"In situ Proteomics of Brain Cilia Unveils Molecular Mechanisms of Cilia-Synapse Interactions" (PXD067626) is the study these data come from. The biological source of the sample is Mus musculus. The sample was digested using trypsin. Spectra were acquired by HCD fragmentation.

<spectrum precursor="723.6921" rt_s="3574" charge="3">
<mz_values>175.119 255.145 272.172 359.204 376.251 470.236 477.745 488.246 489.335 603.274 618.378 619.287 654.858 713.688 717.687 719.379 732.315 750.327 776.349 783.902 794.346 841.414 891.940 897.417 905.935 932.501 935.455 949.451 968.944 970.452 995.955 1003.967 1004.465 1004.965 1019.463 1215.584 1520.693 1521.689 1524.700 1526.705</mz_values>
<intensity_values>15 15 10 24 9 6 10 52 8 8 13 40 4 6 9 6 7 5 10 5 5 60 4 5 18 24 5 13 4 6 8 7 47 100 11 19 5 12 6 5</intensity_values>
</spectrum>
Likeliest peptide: (tmtpro)-AIEQADLLQEEDESPR and a sodium ion in place of a proton (+21.982 Da), position not fixed by the fragments 90%
Protein's organism: Mus musculus
Precursor neutral mass: 2168.054 Da
Peak labels:
- 175.119: y_1
- 272.172: y_2
- 359.204: y_3
- 488.246: y_4
- 603.274: y_5
- 732.315: y_6
- 1215.584: y_10
- 776.349: y_13^2
- 897.417: y_15^2
- 376.251: b_1
- 489.335: b_2
- 618.378: b_3
- 255.145: y_2-NH3
- 470.236: y_4-H2O
- 717.687: precursor-H2O^3